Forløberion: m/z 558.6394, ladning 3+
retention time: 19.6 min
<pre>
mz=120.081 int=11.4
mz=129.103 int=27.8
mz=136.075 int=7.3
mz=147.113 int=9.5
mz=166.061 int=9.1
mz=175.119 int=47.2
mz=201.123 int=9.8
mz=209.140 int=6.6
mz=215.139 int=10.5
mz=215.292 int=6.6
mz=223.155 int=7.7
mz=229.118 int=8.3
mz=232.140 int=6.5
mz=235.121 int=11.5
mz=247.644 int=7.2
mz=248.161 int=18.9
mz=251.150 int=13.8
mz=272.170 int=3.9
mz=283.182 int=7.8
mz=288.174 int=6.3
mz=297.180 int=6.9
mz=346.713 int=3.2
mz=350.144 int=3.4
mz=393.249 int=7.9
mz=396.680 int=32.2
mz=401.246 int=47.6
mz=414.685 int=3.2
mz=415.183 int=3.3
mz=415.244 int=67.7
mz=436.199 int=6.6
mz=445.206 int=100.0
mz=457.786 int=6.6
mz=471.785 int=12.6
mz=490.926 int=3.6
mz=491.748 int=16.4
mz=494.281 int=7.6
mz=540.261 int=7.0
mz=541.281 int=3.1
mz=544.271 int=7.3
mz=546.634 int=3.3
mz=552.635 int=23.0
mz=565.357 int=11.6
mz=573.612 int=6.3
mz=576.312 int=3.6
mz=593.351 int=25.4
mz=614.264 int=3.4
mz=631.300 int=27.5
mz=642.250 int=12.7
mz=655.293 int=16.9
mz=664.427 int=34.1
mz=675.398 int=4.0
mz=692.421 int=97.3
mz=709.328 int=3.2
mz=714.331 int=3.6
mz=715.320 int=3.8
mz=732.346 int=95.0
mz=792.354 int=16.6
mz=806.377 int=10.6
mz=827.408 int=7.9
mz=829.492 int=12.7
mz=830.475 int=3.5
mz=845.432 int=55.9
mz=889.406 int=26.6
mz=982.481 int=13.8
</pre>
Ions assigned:
ion	m/z
y1	175.119
int LT	215.139
int LH-CO	223.155
b4²⁺	247.644
int LH	251.150
b5-H2O²⁺	288.174
b5²⁺	297.180
b6²⁺	346.713
b7²⁺	415.244
b8²⁺	471.785
y8²⁺	491.748
b4	494.281
y9²⁺	541.281
y4	544.271
p-H2O³⁺	552.635
a5	565.357
b5	593.351
y5-NH3	614.264
y5	631.300
a6	664.427
b6-NH3	675.398
b6	692.421
y6-H2O	714.331
y6-NH3	715.320
y6	732.346
y7	845.432
y8	982.481
Putative peptide: RLHSVVHLTSMTHR
Confidence in the match: 0.99
Modified residues: none
Elemental formula: C71H120N26O19S
Calculated mass: 1672.8944 Da
Mass error: +1.2 ppm
Share of listed intensity explained: 56%
Backbone bonds with an ion: 8 of 13
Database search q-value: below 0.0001
From protein: NADH-quinone oxidoreductase subunit C (nuoC, Q0RRW6)
Protein positions: 148-161
Taxon: Frankia alni
Observed mass: 1672.896 Da
Stretches of unproven order: R1-S4, M11-H13

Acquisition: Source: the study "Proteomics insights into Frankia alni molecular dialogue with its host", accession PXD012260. The sample analysed here came from Frankia alni ACN14a. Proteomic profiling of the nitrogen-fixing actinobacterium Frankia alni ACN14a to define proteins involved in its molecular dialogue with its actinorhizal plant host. Conditions of this sample: strain: ACN14a. The enzyme used for digestion was trypsin. Mass spectrometer: Q Exactive.